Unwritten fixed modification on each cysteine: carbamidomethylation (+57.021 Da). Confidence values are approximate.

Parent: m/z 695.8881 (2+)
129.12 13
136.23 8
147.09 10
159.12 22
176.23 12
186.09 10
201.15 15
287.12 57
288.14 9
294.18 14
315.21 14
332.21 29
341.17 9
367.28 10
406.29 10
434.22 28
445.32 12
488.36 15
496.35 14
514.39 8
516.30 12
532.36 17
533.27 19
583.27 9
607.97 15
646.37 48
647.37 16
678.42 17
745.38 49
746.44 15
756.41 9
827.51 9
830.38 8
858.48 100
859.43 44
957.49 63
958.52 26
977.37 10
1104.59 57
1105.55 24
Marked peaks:
- y1 +K, 147.09
- y3 +QG, 332.21
- y4 +I, 445.32
- y5 +S, 532.36
- y6 +N, 646.37
- y7 +V, 745.38
- y8 +L, 858.48
- y9 +V, 957.49
- y10 +F, 1104.59
- b2 +TG, 159.12
- b3 +Q, 287.12
- b4 +F, 434.22
- b5 +V, 533.27
- y1-H2O, 129.12
- y2-H2O, 186.09
- y5-H2O, 514.39
- y11-H2O++, 607.97
- b5-NH3, 516.30
- a4, 406.29
- y6 13C, 647.37
- y7 13C, 746.44
- y9 13C, 958.52
- y10 13C, 1105.55
Plausible peptides:
1. TGQFVLVNSIQGK, secure
Modifications: none
Formula: C62H103N17O19
Error: +0.0 ppm
Cleavages seen: 10 of 12
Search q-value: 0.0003
Taxon: Danio rerio

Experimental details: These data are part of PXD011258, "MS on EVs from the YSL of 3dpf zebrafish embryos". The sample originates from Danio rerio. Experimental condition: material: extracellular vesicles. Proteins were proteolysed with trypsin. Instrument: LTQ Orbitrap (fragmentation by HCD). Fragment tolerance: 0.5 m/z.